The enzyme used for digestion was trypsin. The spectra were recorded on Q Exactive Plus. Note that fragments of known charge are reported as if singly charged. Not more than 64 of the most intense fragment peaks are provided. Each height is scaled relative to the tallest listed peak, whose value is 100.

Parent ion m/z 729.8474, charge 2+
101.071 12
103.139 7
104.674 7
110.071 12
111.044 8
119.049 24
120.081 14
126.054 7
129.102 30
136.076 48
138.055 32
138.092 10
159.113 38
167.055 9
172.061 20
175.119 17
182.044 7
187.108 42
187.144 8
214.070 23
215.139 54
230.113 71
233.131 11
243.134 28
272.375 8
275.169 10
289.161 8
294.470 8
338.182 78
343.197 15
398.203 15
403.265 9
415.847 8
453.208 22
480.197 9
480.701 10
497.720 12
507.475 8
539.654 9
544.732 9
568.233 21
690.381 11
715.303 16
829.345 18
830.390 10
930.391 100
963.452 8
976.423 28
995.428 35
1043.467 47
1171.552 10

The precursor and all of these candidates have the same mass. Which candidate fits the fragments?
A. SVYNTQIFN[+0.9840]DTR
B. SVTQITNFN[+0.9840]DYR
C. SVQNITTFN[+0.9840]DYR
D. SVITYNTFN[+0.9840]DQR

Choice B, SVTQITNFN[+0.9840]DYR.

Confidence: 99%
Marked peaks: [(930.391, "y7"), (338.182, "y2"), (230.113, "TQ internal"), (215.139, "IT internal"), (136.076, "Imm-Y"), (1043.467, "y8"), (187.108, "b2"), (159.113, "a2"), (453.208, "y3"), (568.233, "y4"), (829.345, "y6"), (175.119, "y1"), (715.303, "y5"), (343.197, "TQI internal"), (398.203, "b4-H2O"), (120.081, "Imm-F"), (101.071, "Imm-Q"), (187.144, "IT-CO internal")]